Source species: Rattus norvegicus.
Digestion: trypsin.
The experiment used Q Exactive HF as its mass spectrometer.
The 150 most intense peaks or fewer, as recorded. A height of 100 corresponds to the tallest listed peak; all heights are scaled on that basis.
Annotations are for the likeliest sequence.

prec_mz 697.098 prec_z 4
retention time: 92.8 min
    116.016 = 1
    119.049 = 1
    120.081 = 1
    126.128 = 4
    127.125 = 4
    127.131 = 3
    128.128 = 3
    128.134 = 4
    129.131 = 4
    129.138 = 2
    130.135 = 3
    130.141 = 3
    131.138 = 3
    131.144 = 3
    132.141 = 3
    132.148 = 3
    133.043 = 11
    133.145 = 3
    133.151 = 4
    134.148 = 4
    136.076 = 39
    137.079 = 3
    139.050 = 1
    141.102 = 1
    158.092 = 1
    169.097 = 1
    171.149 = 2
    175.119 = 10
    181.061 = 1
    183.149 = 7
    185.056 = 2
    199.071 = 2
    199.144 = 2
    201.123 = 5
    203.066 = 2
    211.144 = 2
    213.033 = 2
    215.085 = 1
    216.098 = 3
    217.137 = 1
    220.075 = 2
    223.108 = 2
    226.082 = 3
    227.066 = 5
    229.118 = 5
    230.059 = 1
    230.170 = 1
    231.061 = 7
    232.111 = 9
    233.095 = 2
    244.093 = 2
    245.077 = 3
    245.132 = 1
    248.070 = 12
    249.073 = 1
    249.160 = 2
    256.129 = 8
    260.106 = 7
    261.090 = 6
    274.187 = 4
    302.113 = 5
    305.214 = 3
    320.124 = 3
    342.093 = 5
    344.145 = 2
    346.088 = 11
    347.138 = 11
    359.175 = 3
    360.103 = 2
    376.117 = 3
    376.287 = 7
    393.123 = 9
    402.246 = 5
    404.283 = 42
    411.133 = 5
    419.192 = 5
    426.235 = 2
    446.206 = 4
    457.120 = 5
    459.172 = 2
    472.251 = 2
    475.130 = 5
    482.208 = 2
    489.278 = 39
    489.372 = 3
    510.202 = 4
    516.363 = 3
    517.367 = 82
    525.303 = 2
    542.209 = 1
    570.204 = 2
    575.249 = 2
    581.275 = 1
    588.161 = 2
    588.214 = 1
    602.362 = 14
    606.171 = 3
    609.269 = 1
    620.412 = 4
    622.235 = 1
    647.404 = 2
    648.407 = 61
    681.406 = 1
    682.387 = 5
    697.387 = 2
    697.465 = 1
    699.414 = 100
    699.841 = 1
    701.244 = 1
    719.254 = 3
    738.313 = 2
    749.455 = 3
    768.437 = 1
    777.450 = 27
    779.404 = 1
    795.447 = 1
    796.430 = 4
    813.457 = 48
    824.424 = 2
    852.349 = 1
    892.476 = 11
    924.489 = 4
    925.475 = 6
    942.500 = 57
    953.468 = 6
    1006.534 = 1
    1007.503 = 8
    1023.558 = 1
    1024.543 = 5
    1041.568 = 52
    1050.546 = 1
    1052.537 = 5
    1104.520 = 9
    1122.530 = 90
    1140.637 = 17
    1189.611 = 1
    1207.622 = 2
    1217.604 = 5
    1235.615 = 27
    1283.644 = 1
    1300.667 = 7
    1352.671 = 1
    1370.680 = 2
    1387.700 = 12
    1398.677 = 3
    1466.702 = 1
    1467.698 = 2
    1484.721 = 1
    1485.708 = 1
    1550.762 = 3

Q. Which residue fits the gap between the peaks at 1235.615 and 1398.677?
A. Gap 163.062: tyrosine (Y), residue mass 163.063.

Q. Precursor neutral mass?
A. 2784.363 Da = 4 × (m/z − 1.00728).

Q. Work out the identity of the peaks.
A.
mz,ion
175.119,y1+ +R
274.187,y2+ +V
402.246,y3+ +Q
489.278,y4+ +S
602.362,y5+ +I
699.414,y6+ +P
813.457,y7+ +N
942.500,y8+ +E
1041.568,y9+ +V
1140.637,y10+ +V
1300.667,y11+ +C(cam)
1387.700,y12+ +S
1550.762,y13+ +Y
404.283,b1+ +(tmtpro)-V
517.367,b2+ +L
648.407,b3+ +M
777.450,b4+ +E
892.476,b5+ +D
1007.503,b6+ +D
1122.530,b7+ +D
1235.615,b8+ +L
1398.677,b9+ +Y
158.092,y1-NH3+
472.251,y4-NH3+
681.406,y6-H2O+
682.387,y6-NH3+
795.447,y7-H2O+
796.430,y7-NH3+
924.489,y8-H2O+
925.475,y8-NH3+
1023.558,y9-H2O+
1024.543,y9-NH3+
1283.644,y11-NH3+
1370.680,y12-NH3+
1104.520,b7-H2O+
1217.604,b8-H2O+
1467.698,b10-H2O+
376.287,a1+
489.372,a2+
620.412,a3+
749.455,a4+
1207.622,a8+
171.149,int. VV-CO
183.149,int. PI-CO
199.144,int. VV
201.123,int. IS
203.066,int. DD-CO
211.144,int. PI
216.098,int. SQ
217.137,int. LM-CO
220.075,int. SC(cam)-CO
226.082,int. EN-H2O
227.066,int. ED-H2O
229.118,int. DL
230.059,int. SC(cam)-H2O
231.061,int. DD
232.111,int. C(cam)V-CO
233.095,int. ME-CO
244.093,int. EN
245.077,int. ED
245.132,int. LM
248.070,int. SC(cam)
260.106,int. C(cam)V
261.090,int. ME
342.093,int. EDD-H2O
344.145,int. DDL
346.088,int. DDD
347.138,int. SC(cam)V
359.175,int. C(cam)VV
360.103,int. EDD
376.117,int. MED
393.123,int. YSC(cam)-H2O
411.133,int. YSC(cam)
426.235,int. PISQ
446.206,int. SC(cam)VV
459.172,int. DDDL
475.130,int. EDDD
510.202,int. YSC(cam)V
525.303,int. PISQV
133.043,immonium C(cam)
136.076,immonium Y
305.214,tag ion
126.128,reporter ion
127.125,reporter ion
127.131,reporter ion
128.128,reporter ion
128.134,reporter ion
129.131,reporter ion
129.138,reporter ion
130.135,reporter ion
130.141,reporter ion
131.138,reporter ion
131.144,reporter ion
132.141,reporter ion
132.148,reporter ion
133.145,reporter ion
133.151,reporter ion
134.148,reporter ion
137.079,immonium Y isotope
249.073,int. SC(cam) isotope

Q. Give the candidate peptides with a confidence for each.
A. {"(tmtpro)-VLMEDDDLYSC(cam)VVENPISQVR": 0.99}

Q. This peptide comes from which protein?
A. Hepatic and glial cell adhesion molecule (Hepacam, A0A8I6B3X3), residues 207 to 227.